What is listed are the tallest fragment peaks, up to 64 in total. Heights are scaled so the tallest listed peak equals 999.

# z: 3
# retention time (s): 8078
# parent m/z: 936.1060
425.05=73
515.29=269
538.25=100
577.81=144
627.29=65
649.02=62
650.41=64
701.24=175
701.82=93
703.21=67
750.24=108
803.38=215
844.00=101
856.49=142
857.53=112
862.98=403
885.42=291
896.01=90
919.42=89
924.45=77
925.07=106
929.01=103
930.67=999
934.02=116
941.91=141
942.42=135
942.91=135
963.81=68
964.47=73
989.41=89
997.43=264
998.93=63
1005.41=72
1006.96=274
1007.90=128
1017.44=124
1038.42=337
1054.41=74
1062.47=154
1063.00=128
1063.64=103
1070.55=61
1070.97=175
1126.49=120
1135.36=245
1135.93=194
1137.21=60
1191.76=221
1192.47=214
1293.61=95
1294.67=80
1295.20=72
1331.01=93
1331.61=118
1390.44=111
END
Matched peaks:
1017.44,y10
577.81,y11++
627.29,y12++
701.24,y13++
750.24,y14++
856.49,y16++
885.42,y17++
941.91,y18++
1070.97,y20++
1135.36,y21++
1191.76,y22++
844.00,y23+++
1293.61,y24++
862.98,y24+++
425.05,b4
538.25,b5
924.45,b8
1038.42,b9
1192.47,b11
963.81,b17++
1331.01,b25++
ID: GYGFIEQENGPDVFVHHSGINASGFK
Assignment confidence: almost certain
Alternatives: none
PTMs: none; Elemental formula: C127H180N34O39; Share of listed intensity explained: 41%; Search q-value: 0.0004; From protein: Cold-shock DNA-binding domain protein (dsmv_0955, S7VDW4); Location: 14-39

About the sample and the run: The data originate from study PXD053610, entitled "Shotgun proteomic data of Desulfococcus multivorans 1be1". Taxonomy: Desulfococcus multivorans DSM 2059. Conditions of this sample: strain: 1be1 (DSM 2059); material: cells; extract: whole-cell lysate, tryptic digest (soluble proteins, shotgun). Digestion protease: trypsin. Tandem mass spectra were obtained on Bruker Daltonics amaZon series. Fragment masses are of low resolution, good to about 0.5 m/z.